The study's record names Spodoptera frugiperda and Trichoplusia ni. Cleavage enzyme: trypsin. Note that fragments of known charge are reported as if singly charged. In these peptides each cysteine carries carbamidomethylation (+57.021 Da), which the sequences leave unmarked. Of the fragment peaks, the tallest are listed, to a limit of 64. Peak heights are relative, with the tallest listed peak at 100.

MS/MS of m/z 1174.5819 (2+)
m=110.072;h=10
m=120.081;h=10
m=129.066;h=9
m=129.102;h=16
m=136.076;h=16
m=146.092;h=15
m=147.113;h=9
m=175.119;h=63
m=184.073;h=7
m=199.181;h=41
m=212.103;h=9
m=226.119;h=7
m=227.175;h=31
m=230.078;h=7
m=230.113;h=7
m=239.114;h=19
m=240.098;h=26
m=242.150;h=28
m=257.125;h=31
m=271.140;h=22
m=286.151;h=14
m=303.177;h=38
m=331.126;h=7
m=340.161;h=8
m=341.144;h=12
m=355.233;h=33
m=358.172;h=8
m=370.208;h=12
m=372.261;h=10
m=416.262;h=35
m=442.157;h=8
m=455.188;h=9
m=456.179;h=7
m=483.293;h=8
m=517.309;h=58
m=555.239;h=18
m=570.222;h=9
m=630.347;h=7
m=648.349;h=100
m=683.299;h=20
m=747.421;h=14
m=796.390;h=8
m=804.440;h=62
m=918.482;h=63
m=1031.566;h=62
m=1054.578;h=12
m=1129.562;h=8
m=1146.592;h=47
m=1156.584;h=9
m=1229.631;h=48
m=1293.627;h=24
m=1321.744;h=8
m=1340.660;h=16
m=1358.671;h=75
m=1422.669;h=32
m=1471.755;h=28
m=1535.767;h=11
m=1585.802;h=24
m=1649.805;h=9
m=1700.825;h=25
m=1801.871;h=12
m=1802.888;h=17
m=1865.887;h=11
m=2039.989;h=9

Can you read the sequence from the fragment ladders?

In neutral form, the 2+ precursor at m/z 1174.5819 has a mass of 2347.149 Da.

y ladder, starting at 19.018 for water plus a proton, read from the C-terminus:
y1 175.119: +156.101 = R
y2 303.177: +128.058 = Q
y3 416.262: +113.085 = L/I
y4 517.309: +101.047 = T
y5 648.349: +131.040 = M
y6 747.421: +99.072 = V
y7 804.440: +57.019 = G
y8 918.482: +114.042 = N
y9 1031.566: +113.084 = L/I
y10 1146.592: +115.026 = D
y11 1293.627: +147.035 = M(+15.99)
y12 1422.669: +129.042 = E
y13 1535.767: +113.098 = L/I
y14 1649.805: +114.038 = N
y16 1865.887: +216.082 = perhaps D + T, or E + S (order unknown)
Delta mass, final y ion to intact peptide (MH+): 482.27 = an unassigned stretch

In the b series, reading runs from the N-terminus and begins at a proton (1.007):
b2 227.175: +226.168 = possibly L/I + L/I
b3 355.233: +128.058 = Q
b4 483.293: +128.060 = Q
b? 1700.825: +1217.532 = an unassigned stretch

Partial sequence: {226.168}QQ{216.082}NLEM(+15.99)DLNGVMTLQR. I and L are not distinguished.

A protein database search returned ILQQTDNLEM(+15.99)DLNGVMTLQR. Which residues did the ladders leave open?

Gap 226.168 -> IL (226.168)
Gap 216.082 -> TD (216.075)
Calculated mass 2347.151 Da; observed 2347.149 Da.

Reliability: 99%
Assignments: y1 (175.119), a2 (199.181), internal QT-18 (212.103), b2 (227.175), internal DN (230.078), internal QT (230.113), internal LQ (242.150), internal QQ (257.125), internal NGV (271.140), y2-17 (286.151), y2 (303.177), internal TDN (331.126), internal QQT-18 (340.161), b3 (355.233), internal QQT (358.172), internal LQQ (370.208), y3 (416.262), b4 (483.293), y4 (517.309), y5 (648.349), y6 (747.421), b7-17 (796.390), y7 (804.440), y8 (918.482), y9 (1031.566), y10-17 (1129.562), y10 (1146.592), y11-64 (1229.631), y11 (1293.627), y12-64 (1358.671), y12 (1422.669), y13-64 (1471.755), y13 (1535.767), y14-64 (1585.802), y14 (1649.805), b15 (1700.825), y16-64 (1801.871), y16-64 M+1 (1802.888), y16 (1865.887)